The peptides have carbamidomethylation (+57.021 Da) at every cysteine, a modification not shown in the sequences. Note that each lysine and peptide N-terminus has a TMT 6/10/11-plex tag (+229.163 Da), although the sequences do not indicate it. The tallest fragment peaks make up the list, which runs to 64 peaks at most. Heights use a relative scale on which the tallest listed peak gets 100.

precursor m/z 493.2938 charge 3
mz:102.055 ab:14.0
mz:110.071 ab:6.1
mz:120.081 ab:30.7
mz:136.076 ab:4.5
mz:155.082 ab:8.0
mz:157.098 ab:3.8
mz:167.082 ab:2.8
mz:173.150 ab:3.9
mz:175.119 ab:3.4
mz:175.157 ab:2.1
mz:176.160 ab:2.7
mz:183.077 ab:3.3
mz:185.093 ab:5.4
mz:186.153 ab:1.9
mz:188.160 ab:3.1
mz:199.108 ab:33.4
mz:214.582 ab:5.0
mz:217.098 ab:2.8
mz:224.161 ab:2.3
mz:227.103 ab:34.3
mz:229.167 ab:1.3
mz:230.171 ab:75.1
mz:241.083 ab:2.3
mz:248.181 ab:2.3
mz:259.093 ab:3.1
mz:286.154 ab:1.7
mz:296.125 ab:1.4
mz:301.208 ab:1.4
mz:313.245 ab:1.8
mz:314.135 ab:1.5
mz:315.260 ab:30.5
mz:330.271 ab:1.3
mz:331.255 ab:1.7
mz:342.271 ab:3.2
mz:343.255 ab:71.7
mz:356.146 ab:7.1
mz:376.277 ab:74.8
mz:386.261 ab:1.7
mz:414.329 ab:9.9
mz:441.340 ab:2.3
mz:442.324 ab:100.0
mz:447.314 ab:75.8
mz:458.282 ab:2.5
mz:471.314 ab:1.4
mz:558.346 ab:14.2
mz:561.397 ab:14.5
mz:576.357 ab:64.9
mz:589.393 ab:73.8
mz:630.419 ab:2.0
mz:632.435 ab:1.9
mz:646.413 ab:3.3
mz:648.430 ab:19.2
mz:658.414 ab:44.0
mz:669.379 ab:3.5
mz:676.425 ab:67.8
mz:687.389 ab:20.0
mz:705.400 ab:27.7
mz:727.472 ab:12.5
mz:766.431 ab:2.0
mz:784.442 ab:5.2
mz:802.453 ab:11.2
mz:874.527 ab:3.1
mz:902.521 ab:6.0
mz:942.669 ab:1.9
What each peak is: 376.277 = y1+ +K | 447.314 = y2+ +A | 224.161 = y2++ | 576.357 = y3+ +E | 705.400 = y4+ +E | 802.453 = y5+ +P | 343.255 = b1+ +I | 442.324 = b2+ +V | 589.393 = b3+ +F | 676.425 = b4+ +S | 902.521 = b6+ +PE | 558.346 = y3-H2O+ | 687.389 = y4-H2O+ | 784.442 = y5-H2O+ | 658.414 = b4-H2O+ | 315.260 = a1+ | 414.329 = a2+ | 561.397 = a3+ | 648.430 = a4+ | 874.527 = a6+ | 157.098 = int. SP-CO | 167.082 = int. SP-H2O | 185.093 = int. SP | 199.108 = int. PE-CO | 227.103 = int. PE | 241.083 = int. EE-H2O | 259.093 = int. EE | 296.125 = int. SPE-H2O | 314.135 = int. SPE | 356.146 = int. PEE | 102.055 = imm. E | 120.081 = imm. F | 230.171 = whole tag
Candidate: IVFSPEEAK
Chance of being right: 99%
Alternative assignments: n/a
Monoisotopic mass: 1476.8594 Da; Precursor error: +0.1 ppm; Share of listed intensity explained: 91%; Bonds covered: 8 of 8; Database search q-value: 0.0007; Protein match: Succinate--CoA ligase [ADP-forming] subunit beta, mitochondrial (SUCLA2, Q9P2R7); Residues: 121-129; Neutral mass: 1476.860 Da; Stretches of unproven order: none

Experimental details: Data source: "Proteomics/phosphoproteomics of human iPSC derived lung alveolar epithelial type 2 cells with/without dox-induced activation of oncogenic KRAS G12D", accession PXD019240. Derived from Homo sapiens. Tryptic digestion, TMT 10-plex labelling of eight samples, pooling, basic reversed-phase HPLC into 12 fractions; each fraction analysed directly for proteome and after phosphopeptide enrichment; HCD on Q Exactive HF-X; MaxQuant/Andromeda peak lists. Sample details: strain: iPSC line with NKX2-1 GFP and SFTPC tdTomato reporters; material: iPSC-derived alveolar epithelial type 2 cells; genotype: doxycycline-inducible KRAS G12D in AAVS1; extract: whole proteome; tmt mix: doxycycline vs vehicle. The peptides come from proteins digested with trypsin. MS/MS acquired on Q Exactive HF-X. These are deconvoluted peaks, so an ion of higher charge, the precursor included, can appear at its 1+ m/z.